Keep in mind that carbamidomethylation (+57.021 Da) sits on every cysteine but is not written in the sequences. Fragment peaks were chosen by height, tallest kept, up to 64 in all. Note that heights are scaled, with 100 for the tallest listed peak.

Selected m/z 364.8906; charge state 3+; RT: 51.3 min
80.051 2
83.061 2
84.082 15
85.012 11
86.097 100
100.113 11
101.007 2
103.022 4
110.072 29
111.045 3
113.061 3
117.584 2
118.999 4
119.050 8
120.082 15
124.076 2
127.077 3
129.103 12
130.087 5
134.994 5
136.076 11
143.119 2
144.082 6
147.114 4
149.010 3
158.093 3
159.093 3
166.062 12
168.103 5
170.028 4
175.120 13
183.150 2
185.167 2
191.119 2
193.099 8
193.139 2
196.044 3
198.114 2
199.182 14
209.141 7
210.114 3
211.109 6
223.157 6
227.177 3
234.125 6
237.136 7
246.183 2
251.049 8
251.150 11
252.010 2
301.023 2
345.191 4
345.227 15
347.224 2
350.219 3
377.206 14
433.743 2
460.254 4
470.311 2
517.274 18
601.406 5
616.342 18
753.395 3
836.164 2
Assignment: LIIHVGN[Deamidated]GLR
ID confidence: 99%
Mods: deamidation on N7 | Mass error: +4.4 ppm | Bond coverage: 7 of 9 | Protein's organism: Kuenenia stuttgartiensis | Measured neutral mass: 1091.650 Da | Order taken from the database: G8-L9
Labelled peaks: {"y1": 175.120, "y3": 345.227, "y4": 460.254, "y5": 517.274, "y6": 616.342, "y7": 753.395, "y7 2+": 377.206, "y8 2+": 433.743, "b2": 227.177, "y1-NH3": 158.093, "a2": 199.182, "int HV-CO": 209.141, "int IH-CO": 223.157, "int HV": 237.136, "int IH": 251.150, "int IHV": 350.219, "immonium L/I": 86.097, "immonium H": 110.072}

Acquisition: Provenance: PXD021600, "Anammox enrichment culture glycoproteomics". The study covers Candidatus Kuenenia stuttgartensis and Candidatus Brocadia sapporoensis. Peptides were generated by digestion with trypsin. How were the spectra acquired? On Q Exactive, using HCD.